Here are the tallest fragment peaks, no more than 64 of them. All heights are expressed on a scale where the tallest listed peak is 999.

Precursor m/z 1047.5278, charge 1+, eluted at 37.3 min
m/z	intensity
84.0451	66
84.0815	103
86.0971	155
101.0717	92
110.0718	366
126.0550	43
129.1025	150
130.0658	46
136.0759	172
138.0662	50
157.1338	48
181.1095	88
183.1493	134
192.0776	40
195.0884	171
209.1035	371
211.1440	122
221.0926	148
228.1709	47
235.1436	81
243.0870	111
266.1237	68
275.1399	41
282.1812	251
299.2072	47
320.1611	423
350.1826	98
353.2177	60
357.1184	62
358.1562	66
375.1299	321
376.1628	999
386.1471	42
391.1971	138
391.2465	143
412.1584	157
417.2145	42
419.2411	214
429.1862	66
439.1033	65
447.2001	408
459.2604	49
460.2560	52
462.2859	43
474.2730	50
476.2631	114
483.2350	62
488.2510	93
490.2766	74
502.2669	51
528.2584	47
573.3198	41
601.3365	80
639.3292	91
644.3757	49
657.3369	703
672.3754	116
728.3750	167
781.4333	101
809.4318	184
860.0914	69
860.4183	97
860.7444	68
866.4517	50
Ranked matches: {"GYVAPIAHGY": 0.99}
Mass error: +1.9 ppm
Matched intensity: 69%
Bond coverage: 8 of 9
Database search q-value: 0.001
Observed mass: 1046.521 Da
Assigned peaks: y3+ +HGY (376.1628) | y4+ +A (447.2001) | y6+ +PI (657.3369) | y7+ +A (728.3750) | b2+ +GY (221.0926) | b3+ +V (320.1611) | b4+ +A (391.1971) | b5+ +P (488.2510) | b6+ +I (601.3365) | b7+ +A (672.3754) | b8+ +H (809.4318) | b9+ +G (866.4517) | y4-H2O+ (429.1862) | a5+ (460.2560) | a7+ (644.3757) | a8+ (781.4333) | AH-CO internal (181.1095) | PI-CO internal (183.1493) | HG internal (195.0884) | AH internal (209.1035) | PI internal (211.1440) | AHG internal (266.1237) | API internal (282.1812) | APIA internal (353.2177) | PIAH internal (419.2411) | PIAHG internal (476.2631) | imm. L/I (86.0971) | imm. H (110.0718) | imm. Y (136.0759)

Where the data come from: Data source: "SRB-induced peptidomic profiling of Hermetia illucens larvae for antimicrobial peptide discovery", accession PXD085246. Species: Hermetia illucens. Conditions of this sample: material: whole larvae; time: fifth-instar larvae, 24 h after challenge; treatment: untreated control; extract: 8 M urea lysate, ultrafiltration filtrate (peptides). Protease: none. Spectra from Q Exactive HF-X, fragmentation method HCD.